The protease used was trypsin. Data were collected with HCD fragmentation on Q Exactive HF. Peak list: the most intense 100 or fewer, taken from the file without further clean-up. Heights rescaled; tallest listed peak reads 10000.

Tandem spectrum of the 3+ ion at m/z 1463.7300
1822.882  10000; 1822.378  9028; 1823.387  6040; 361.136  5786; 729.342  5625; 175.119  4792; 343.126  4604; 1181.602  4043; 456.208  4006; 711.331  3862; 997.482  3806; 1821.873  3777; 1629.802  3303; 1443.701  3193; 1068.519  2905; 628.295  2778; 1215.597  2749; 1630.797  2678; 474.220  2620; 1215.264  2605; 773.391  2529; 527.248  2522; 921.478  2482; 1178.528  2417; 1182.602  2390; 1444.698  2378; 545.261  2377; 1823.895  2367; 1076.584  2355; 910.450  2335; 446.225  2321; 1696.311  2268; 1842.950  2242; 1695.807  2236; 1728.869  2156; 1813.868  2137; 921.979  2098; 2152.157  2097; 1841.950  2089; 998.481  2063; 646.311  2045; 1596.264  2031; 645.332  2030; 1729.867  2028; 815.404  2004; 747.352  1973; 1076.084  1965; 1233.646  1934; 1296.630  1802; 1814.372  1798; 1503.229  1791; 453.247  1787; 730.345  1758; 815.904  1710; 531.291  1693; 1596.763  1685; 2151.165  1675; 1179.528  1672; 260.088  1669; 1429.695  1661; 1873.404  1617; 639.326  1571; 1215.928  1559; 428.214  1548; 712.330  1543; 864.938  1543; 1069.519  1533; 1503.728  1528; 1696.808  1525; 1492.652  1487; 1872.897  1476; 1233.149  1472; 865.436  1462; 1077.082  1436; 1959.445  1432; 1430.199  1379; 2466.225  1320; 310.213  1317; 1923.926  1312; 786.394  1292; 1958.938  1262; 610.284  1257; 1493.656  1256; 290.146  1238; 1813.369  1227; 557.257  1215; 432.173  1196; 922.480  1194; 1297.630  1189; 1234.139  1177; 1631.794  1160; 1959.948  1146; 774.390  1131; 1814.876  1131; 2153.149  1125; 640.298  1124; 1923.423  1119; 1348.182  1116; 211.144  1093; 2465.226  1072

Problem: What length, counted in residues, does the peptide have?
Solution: 40 residues long.

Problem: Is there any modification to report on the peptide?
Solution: The answer is no.

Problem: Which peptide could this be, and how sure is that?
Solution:
* SGDTIATTPGVAQWFYNDGQEPLVIVSVFDLASHQNQLDR [confident]

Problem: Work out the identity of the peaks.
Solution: 175.119 (y1) | 290.146 (y2) | 531.291 (y4) | 645.332 (y5) | 773.391 (y6) | 910.450 (y7) | 997.482 (y8) | 1068.519 (y9) | 1181.602 (y10) | 1296.630 (y11) | 1443.701 (y12) | 1629.802 (y14) | 815.404 (y14^2) | 1728.869 (y15) | 864.938 (y15^2) | 1841.950 (y16) | 921.478 (y16^2) | 2151.165 (y19) | 1076.084 (y19^2) | 1233.149 (y22^2) | 260.088 (b3) | 361.136 (b4) | 474.220 (b5) | 545.261 (b6) | 646.311 (b7) | 747.352 (b8) | 1872.897 (b35^2) | 343.126 (b4-H2O) | 456.208 (b5-H2O) | 527.248 (b6-H2O) | 628.295 (b7-H2O) | 729.342 (b8-H2O) | 446.225 (a5) | 211.144 (internal PL) | 310.213 (internal PLV) | 453.247 (internal PGVAQ) | 639.326 (internal PGVAQW) | 730.345 (b8-H2O+i) | 774.390 (y6+i) | 815.904 (y14^2+i) | 865.436 (y15^2+i) | 921.979 (y16^2+i) | 922.480 (y16^2+2i) | 998.481 (y8+i) | 1069.519 (y9+i) | 1076.584 (y19^2+i) | 1077.082 (y19^2+2i) | 1182.602 (y10+i) | 1233.646 (y22^2+i) | 1234.139 (y22^2+2i) | 1297.630 (y11+i) | 1444.698 (y12+i) | 1630.797 (y14+i) | 1631.794 (y14+2i) | 1729.867 (y15+i) | 1842.950 (y16+i) | 1873.404 (b35^2+i) | 2152.157 (y19+i) | 2153.149 (y19+2i)

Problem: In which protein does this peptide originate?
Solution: 12S seed storage protein CRA1 (CRA1, P15455), residues 147 to 186; it is shared, with other genes numbering 3.

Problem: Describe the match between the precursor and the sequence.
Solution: Calculation gives m/z 1463.7189, hence an error of +7.6 ppm.

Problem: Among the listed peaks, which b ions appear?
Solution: b3, b4, b5, b6, b7, b8 and b35.

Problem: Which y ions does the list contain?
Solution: y1, y2, y4, y5, y6, y7, y8, y9, y10, y11, y12, y14, y15, y16, y19 and y22.